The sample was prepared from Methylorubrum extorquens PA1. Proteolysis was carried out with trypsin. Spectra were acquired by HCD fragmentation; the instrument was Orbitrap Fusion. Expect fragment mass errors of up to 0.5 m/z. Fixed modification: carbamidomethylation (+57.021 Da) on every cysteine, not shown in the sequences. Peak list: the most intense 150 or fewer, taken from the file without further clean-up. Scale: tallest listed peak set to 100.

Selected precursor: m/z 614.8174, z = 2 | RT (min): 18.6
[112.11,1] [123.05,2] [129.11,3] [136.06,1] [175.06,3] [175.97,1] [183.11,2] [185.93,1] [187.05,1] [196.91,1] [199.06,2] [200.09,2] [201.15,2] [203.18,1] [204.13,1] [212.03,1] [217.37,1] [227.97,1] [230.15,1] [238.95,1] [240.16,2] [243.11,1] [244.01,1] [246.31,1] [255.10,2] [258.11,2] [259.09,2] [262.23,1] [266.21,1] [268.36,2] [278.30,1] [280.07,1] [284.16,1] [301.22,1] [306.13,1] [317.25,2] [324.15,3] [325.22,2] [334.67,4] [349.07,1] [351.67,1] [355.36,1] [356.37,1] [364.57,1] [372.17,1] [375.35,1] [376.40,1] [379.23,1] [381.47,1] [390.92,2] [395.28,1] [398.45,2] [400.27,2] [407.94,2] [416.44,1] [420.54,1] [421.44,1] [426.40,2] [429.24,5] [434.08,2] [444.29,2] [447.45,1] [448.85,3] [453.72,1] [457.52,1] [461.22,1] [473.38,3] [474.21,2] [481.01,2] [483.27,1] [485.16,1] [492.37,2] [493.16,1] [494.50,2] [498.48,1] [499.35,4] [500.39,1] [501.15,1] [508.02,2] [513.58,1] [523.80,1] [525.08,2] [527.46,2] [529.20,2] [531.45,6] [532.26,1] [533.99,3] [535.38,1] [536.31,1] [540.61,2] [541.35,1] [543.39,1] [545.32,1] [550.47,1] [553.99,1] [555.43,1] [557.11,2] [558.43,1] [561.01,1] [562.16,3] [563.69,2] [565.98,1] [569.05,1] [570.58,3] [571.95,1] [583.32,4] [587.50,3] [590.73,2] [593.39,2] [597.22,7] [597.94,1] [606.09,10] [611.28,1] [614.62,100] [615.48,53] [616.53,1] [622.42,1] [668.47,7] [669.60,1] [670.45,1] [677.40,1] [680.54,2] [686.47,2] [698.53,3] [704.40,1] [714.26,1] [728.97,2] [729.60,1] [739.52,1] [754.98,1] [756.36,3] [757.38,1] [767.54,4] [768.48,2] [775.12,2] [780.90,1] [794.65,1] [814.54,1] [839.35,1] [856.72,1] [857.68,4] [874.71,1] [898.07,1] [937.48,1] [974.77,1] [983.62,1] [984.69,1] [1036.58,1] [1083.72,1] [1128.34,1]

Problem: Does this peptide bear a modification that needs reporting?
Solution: No, nothing to report.

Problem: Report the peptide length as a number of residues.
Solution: Length: 12 residues.

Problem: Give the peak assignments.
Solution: 175.06 [y1]; 375.35 [y3]; 531.45 [y5]; 668.47 [y6]; 334.67 [y6++]; 767.54 [y7]; 983.62 [y9]; 246.31 [b3]; 698.53 [b7]; 444.29 [b5-H2O]; 937.48 [b10-H2O]; 1036.58 [b11-H2O]; 606.09 [precursor-H2O++]; 532.26 [y5 isotope]; 669.60 [y6 isotope]; 768.48 [y7 isotope]; 984.69 [y9 isotope]

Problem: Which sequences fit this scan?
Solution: SGTSEVHGVTVR - 0.99

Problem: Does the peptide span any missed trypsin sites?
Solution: There are none.

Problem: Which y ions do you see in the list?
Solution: y1, y3, y5, y6, y7 and y9.